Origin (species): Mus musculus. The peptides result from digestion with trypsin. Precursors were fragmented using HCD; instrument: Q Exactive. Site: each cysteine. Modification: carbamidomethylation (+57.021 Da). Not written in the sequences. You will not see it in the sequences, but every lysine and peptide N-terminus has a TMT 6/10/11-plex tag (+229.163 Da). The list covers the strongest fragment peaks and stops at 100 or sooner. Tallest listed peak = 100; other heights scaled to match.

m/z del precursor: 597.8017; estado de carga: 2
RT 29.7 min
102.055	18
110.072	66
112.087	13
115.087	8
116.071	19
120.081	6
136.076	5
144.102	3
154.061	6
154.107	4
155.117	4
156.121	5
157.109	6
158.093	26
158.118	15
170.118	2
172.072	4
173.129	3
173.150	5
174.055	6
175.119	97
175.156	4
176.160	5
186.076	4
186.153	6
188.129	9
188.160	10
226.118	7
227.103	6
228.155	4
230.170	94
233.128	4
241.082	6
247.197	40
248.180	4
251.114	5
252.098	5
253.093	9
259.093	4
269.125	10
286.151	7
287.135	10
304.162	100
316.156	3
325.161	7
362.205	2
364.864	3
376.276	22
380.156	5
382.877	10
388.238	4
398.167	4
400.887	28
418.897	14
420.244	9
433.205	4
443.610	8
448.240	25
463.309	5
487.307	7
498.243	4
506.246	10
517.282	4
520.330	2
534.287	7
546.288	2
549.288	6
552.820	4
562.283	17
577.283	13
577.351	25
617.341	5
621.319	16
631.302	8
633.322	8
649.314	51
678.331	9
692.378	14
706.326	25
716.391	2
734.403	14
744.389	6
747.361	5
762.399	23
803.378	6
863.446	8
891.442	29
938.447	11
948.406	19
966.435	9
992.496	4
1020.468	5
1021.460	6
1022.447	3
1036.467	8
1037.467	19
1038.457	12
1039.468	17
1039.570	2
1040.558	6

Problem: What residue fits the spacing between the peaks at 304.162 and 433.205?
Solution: Subtraction gives 129.043, which matches the residue mass of glutamate (E) (129.043).

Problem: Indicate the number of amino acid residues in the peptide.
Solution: Length: 7 residues.

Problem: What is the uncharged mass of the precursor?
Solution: M = (m/z − 1.00728) × 2 = 1193.589 Da.

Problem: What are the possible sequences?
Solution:
#1 W(+31.99)NSIEER | 90%

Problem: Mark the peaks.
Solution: 175.119 is y1; 304.162 is y2; 433.205 is y3; 546.288 is y4; 633.322 is y5; 747.361 is y6; 448.240 is b1; 562.283 is b2; 649.314 is b3; 762.399 is b4; 891.442 is b5; 157.109 is y1-H2O; 158.093 is y1-NH3; 286.151 is y2-H2O; 287.135 is y2-NH3; 631.302 is b3-H2O; 744.389 is b4-H2O; 420.244 is a1; 534.287 is a2; 621.319 is a3; 734.403 is a4; 863.446 is a5; 102.055 is immonium E; 112.087 is immonium R-NH3; 230.170 is intact tag

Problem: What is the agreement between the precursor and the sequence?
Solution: Since the calculated m/z is 597.8013, the error works out to +0.7 ppm.

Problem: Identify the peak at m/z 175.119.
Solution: m/z 175.119 is due to y1, that is, the last residue (R), charge 1+.

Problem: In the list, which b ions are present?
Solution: b1, b2, b3, b4 and b5.